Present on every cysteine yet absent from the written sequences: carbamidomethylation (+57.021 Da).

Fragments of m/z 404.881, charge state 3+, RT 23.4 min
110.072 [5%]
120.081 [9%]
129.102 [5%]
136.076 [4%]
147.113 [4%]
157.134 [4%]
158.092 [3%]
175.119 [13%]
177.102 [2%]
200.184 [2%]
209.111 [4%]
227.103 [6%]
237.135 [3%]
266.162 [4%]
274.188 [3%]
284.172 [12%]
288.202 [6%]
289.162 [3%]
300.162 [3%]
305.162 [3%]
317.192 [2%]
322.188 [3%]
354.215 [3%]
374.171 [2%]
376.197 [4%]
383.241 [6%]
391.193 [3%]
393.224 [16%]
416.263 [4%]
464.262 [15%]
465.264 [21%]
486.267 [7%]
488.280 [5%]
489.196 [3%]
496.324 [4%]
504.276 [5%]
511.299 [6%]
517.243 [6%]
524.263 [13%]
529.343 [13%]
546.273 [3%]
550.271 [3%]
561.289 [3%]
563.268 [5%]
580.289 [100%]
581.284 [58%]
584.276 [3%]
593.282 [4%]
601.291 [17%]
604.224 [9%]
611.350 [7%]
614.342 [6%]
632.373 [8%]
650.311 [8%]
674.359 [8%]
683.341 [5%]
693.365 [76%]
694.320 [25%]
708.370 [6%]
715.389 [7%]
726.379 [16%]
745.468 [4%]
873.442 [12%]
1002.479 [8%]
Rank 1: IPEFN(deam)DLVHK
Match confidence: high
Mods: deamidation on N5; Monoisotopic mass: 1211.6186 Da; Intensity explained: 16%; Backbone bonds with an ion: 9 of 9; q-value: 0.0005; Neutral mass: 1211.621 Da; Residues whose order the peaks leave open: none
Fragment ions: y6 = 726.379 | y2 = 284.172 | y7 = 873.442 | imm F = 120.081 | y8 = 1002.479 | y5 = 611.350 | y6-H2O = 708.370 | y3 = 383.241 | y1-H2O = 129.102 | imm H = 110.072 | y4 = 496.324 | y2-H2O = 266.162 | y1 = 147.113 | b5-H2O = 584.276 | y9++ = 550.271

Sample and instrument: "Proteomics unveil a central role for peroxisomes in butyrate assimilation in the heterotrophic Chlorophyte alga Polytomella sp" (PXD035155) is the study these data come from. The sample is from Polytomella sp. SAG 198.80. Proteolysis: trypsin. Acquired on Q Exactive HF.